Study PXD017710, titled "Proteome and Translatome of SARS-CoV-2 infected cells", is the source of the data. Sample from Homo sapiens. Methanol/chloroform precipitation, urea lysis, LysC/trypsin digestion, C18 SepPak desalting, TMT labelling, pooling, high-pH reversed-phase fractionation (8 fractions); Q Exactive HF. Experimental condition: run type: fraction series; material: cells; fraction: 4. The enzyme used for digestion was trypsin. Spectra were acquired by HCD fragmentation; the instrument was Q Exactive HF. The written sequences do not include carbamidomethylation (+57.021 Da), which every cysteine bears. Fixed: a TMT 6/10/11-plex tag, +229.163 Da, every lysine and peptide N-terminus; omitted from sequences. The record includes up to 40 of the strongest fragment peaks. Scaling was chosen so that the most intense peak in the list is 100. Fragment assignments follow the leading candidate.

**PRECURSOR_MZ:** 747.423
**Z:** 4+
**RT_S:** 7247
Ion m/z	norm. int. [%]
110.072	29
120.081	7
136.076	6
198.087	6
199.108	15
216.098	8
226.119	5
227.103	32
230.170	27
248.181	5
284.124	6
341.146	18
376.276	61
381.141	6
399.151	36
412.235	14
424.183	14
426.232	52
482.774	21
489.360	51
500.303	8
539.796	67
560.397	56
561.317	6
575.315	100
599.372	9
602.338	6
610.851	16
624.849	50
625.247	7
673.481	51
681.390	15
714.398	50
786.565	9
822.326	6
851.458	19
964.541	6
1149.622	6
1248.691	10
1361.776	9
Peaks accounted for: 376.276 -> y1 +K | 489.360 -> y2 +L | 560.397 -> y3 +A | 673.481 -> y4 +L | 786.565 -> y5 +L | 500.303 -> b3 +QAA | 599.372 -> b4 +V | 714.398 -> b5 +D | 851.458 -> b6 +H | 426.232 -> b6++ | 964.541 -> b7 +I | 482.774 -> b7++ | 539.796 -> b8++ +N | 1149.622 -> b9 +A | 575.315 -> b9++ | 1248.691 -> b10 +V | 624.849 -> b10++ | 1361.776 -> b11 +I | 681.390 -> b11++ | 412.235 -> b2-NH3 | 198.087 -> internal NT-H2O | 199.108 -> internal PE-CO | 216.098 -> internal NT | 227.103 -> internal PE | 284.124 -> internal PEG | 341.146 -> internal PEN | 399.151 -> internal PEGD | 625.247 -> internal PEGDPE | 110.072 -> H immonium | 230.170 -> cleaved tag
Plausible peptides:
* QAAVDHINAVIPEGDPENTLLALK	firm
Modified residues: only the fixed ones | Elemental formula: C127[13C]8H222N32[15N]2O41 | Theoretical neutral mass: 2985.6541 Da | Matched intensity: 92% | Cleavages seen: 14 of 23 | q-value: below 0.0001 | Protein match: Ras GTPase-activating-like protein IQGAP2 (IQGAP2, Q13576) | Taxon: Homo sapiens | Precursor neutral mass: 2985.663 Da | Order not fixed by the main ion series: Q1-A3, P12-T19